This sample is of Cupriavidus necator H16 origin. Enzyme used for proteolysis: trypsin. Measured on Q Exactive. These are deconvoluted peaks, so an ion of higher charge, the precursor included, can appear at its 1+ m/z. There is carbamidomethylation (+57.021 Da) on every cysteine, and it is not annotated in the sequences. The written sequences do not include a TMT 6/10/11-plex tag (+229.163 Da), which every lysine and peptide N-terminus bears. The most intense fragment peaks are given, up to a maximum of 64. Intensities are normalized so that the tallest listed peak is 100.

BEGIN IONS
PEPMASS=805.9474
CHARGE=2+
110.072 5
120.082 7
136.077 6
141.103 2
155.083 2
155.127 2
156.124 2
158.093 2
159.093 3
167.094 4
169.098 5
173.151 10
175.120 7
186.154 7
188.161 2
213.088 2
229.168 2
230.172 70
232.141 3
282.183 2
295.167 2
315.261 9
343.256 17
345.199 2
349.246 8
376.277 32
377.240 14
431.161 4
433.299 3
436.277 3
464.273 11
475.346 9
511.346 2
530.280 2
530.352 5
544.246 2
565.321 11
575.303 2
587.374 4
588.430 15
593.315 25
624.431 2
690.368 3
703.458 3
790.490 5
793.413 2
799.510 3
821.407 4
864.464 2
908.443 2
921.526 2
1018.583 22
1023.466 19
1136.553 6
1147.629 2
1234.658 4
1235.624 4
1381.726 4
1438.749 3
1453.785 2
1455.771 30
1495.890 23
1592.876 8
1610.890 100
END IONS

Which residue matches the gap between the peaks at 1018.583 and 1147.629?
The step is 129.046; glutamate (E) has residue mass 129.043 and matches it.

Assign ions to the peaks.
376.277  y(1) +K
475.346  y(2) +V
588.430  y(3) +L
703.458  y(4) +D
790.490  y(5) +S
921.526  y(6) +M
1018.583  y(7) +P
1147.629  y(8) +E
1234.658  y(9) +S
377.240  b(1) +F
464.273  b(2) +S
593.315  b(3) +E
690.368  b(4) +P
821.407  b(5) +M
908.443  b(6) +S
1023.466  b(7) +D
1136.553  b(8) +L
1235.624  b(9) +V
575.303  b(3)-H2O
349.246  a(1)
436.277  a(2)
565.321  a(3)
793.413  a(5)
1610.890  parent
431.161  int(PMSD)
544.246  int(PMSDL)
120.082  imm F
230.172  whole tag

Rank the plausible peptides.
* FSEPMSDLVK (confidence 99%)

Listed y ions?
y1, y2, y3, y4, y5, y6, y7, y8 and y9.

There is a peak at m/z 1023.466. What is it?
m/z 1023.466, ion b(7), the first 7 residues (FSEPMSD), charge 1+.

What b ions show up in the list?
b1, b2, b3, b4, b5, b6, b7, b8 and b9.

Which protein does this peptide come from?
Argininosuccinate lyase (argH, Q0K7M0), residues 17 to 26.